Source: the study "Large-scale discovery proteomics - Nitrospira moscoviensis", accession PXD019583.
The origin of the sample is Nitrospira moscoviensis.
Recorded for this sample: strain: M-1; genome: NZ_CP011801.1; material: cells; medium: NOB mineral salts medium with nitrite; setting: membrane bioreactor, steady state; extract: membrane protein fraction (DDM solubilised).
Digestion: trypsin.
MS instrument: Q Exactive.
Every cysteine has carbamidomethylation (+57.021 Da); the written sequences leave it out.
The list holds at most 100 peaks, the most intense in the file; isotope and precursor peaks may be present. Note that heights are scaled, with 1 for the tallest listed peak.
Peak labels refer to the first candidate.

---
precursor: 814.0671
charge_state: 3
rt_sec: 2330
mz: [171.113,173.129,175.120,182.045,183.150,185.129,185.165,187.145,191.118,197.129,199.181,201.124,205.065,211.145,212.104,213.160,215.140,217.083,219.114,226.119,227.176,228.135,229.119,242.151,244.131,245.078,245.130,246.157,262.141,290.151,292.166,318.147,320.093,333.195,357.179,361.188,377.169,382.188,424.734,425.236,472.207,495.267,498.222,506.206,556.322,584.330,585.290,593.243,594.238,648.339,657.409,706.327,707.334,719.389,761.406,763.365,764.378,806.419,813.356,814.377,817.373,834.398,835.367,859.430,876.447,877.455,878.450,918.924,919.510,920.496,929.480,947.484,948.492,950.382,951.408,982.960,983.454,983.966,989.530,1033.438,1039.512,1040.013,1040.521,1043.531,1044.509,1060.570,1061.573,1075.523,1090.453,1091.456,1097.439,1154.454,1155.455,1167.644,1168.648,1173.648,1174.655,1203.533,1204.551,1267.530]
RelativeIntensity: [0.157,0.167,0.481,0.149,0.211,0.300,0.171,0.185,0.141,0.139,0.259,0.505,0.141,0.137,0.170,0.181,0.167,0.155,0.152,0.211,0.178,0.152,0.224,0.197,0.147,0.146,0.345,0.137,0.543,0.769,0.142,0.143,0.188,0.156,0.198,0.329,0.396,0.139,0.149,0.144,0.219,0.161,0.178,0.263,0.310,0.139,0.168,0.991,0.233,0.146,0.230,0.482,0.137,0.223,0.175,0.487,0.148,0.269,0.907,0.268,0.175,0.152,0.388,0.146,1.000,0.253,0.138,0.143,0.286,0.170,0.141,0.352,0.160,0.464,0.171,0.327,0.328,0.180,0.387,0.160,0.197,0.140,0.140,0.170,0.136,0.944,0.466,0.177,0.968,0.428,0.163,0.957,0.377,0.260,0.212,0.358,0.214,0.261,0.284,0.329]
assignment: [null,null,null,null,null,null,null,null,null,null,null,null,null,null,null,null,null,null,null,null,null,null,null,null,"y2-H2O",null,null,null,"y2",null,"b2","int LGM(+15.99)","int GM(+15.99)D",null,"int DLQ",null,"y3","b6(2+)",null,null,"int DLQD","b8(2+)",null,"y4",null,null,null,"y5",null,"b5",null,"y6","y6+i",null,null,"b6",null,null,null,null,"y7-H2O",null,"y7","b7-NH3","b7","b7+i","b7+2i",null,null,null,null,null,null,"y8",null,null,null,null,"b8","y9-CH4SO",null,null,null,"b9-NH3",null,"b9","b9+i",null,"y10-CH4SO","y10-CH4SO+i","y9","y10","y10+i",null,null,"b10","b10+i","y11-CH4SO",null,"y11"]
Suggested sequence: YKDLQDIIAILGM(+15.99)DELSEDDK
Assignment confidence: 99%
Modifications: oxidation on M13
Formula: C105H170N24O40S
Calculated mass: 2439.1727 Da
Bonds covered: 16 of 20
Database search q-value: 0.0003
Taxon: Nitrospira moscoviensis
Neutral mass: 2439.179 Da